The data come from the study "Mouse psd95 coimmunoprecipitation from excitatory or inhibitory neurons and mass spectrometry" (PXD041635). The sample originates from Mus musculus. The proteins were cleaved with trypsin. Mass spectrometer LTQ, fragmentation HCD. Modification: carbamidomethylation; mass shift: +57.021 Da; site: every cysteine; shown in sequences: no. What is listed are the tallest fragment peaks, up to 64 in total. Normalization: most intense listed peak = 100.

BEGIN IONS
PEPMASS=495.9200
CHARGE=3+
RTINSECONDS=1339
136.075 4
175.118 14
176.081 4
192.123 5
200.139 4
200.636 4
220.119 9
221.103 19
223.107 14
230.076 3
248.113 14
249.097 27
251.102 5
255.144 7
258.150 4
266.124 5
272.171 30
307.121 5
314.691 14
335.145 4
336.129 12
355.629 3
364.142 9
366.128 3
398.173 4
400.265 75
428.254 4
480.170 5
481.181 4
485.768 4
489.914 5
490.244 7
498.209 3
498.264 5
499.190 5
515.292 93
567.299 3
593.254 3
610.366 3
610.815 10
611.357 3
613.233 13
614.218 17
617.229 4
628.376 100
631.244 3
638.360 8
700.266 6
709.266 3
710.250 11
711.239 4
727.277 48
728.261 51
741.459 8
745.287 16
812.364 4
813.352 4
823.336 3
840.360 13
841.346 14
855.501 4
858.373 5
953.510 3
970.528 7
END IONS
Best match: QHSYDNILDKPR (very strong, 99%)
PTMs: none
Molecular formula: C64H100N20O21
Theoretical neutral mass: 1484.7372 Da
Precursor mass error: +0.7 ppm
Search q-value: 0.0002
Source protein: Glutamate receptor ionotropic, NMDA 2A (Grin2a, P35436)
Ion assignments:
imm. Y 136.08
y1 175.12
y3-NH3++ 192.12
y3++ 200.64
internal SY-CO 223.11
internal DN 230.08
b2-H2O 248.11
b2-NH3 249.10
internal SY 251.10
y2-NH3 255.14
y4++ 258.15
b2 266.12
y2 272.17
b5-H2O++ 307.12
y5++ 314.69
b3-H2O 335.15
b3-NH3 336.13
b6-H2O++ 364.14
internal SYD 366.13
y3 400.27
y7++ 428.25
internal SYDN 480.17
y8++ 485.77
precursor-H2O+++ 489.91
precursor-NH3+++ 490.24
b4-H2O 498.21
y4-NH3 498.26
b4-NH3 499.19
y4 515.29
y9++ 567.30
y5-H2O 610.37
y10++ 610.82
b5-H2O 613.23
b5-NH3 614.22
y5 628.38
b5 631.24
b6-H2O 727.28
b6-NH3 728.26
y6 741.46
b6 745.29
b7-H2O 840.36
b7-NH3 841.35
y7 855.50
b7 858.37
y8-NH3 953.51
y8 970.53